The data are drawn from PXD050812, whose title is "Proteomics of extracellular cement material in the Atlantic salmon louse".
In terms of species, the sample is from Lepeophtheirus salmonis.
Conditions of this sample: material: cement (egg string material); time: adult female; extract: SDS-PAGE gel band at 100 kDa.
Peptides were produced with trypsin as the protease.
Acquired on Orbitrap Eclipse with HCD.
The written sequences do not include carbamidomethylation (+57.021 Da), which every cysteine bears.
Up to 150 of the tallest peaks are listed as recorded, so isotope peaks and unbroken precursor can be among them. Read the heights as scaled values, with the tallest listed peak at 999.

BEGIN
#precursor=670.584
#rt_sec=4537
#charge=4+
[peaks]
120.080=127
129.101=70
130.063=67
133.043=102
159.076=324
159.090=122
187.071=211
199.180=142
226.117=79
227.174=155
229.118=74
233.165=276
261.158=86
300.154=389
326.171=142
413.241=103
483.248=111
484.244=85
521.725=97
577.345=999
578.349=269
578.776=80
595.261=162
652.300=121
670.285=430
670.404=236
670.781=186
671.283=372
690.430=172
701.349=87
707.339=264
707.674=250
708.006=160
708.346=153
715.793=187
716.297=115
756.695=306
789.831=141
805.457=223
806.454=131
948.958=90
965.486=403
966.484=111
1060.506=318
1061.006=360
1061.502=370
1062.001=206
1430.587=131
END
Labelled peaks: immonium F 120.080 | y1-H2O 129.101 | immonium C(cam) 133.043 | a2 159.076 | immonium W 159.090 | b2 187.071 | int(II-CO) 199.180 | int(PQ) 226.117 | int(II) 227.174 | int(DI) 229.118 | int(IF-CO) 233.165 | int(IF) 261.158 | b3 300.154 | int(DLP) 326.171 | b4 413.241 | y8^2+ 483.248 | y5 577.345 | y5 iso1 578.349 | y6 690.430 | y17^3+ 707.339 | y17^3+ iso1 707.674 | y17^3+ iso2 708.006 | y17^3+ iso3 708.346 | y7 805.457 | y7 iso1 806.454 | y8 965.486 | y8 iso1 966.484 | y17^2+ 1060.506 | y17^2+ iso1 1061.006 | y17^2+ iso2 1061.502 | y17^2+ iso3 1062.001
Peptide call: DAIIFPQWKEEEDICDLPPVHK
Probability correct: 90%
Elemental formula: C122H183N29O37S
Monoisotopic mass: 2678.3050 Da
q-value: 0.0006
Precursor neutral mass: 2678.307 Da
Order not shown by the fragments: D1-A2, P6-I14, P18-K22